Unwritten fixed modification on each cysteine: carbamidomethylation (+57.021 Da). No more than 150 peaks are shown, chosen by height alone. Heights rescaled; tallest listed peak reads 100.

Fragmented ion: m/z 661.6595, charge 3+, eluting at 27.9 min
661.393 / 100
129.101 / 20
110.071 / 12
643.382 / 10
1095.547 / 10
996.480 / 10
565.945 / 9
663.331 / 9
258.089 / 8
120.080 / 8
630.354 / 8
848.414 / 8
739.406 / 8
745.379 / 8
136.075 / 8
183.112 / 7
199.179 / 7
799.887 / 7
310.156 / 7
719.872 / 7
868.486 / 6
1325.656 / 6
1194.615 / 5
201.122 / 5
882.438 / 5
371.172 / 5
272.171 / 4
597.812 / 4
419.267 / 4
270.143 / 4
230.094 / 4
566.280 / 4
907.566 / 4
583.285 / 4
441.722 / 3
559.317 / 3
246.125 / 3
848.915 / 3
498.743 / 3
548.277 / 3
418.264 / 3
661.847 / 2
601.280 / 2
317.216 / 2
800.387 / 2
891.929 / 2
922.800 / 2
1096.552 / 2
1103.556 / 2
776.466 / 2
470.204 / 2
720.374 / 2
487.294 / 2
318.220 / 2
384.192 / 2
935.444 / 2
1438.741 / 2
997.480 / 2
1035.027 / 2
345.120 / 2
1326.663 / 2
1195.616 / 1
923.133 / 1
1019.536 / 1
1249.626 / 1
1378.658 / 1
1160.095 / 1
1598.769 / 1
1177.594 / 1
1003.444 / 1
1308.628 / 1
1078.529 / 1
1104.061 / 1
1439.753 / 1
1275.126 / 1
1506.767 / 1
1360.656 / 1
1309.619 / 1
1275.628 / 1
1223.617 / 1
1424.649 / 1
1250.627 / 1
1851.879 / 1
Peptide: LSSPCIMVVNHDASSIPR
Probability correct: 0.99
PTMs: only the fixed ones
Chemical formula: C83H139N25O27S2
Monoisotopic mass: 1981.9714 Da
Error: -7.4 ppm
Backbone bonds with an ion: 14 of 17
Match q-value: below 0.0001
From protein: RNA cytosine C(5)-methyltransferase NSUN2 (NSUN2, Q08J23)
Location: 231-248
Organism: Homo sapiens
Observed mass: 1981.957 Da
Residues whose order the peaks leave open: S14-I16, P17-R18
Ion assignments:
mz,ion
272.171,y2
559.317,y5
630.354,y6
745.379,y7
882.438,y8
441.722,y8(2+)
996.480,y9
498.743,y9(2+)
1095.547,y10
548.277,y10(2+)
1194.615,y11
597.812,y11(2+)
1325.656,y12
663.331,y12(2+)
1438.741,y13
719.872,y13(2+)
1598.769,y14
799.887,y14(2+)
848.414,y15(2+)
565.945,y15(3+)
891.929,y16(2+)
935.444,y17(2+)
201.122,b2
1424.649,b13
1078.529,y10-17
1177.594,y11-17
1308.628,y12-17
1851.879,y17-18
183.112,b2-18
270.143,b3-18
230.094,PC-28 internal
258.089,PC internal
345.120,SPC internal
371.172,PCI internal
601.280,PCIMV internal
110.071,Imm-H
566.280,y15(3+)+i
720.374,y13(2+)+i
800.387,y14(2+)+i
848.915,y15(2+)+i
997.480,y9+i
1096.552,y10+i
1195.616,y11+i
1326.663,y12+i
1439.753,y13+i

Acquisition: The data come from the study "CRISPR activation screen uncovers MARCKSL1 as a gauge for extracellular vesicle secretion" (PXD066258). Derived from Homo sapiens. enzyme=trypsin. The peptide ions were fragmented by HCD.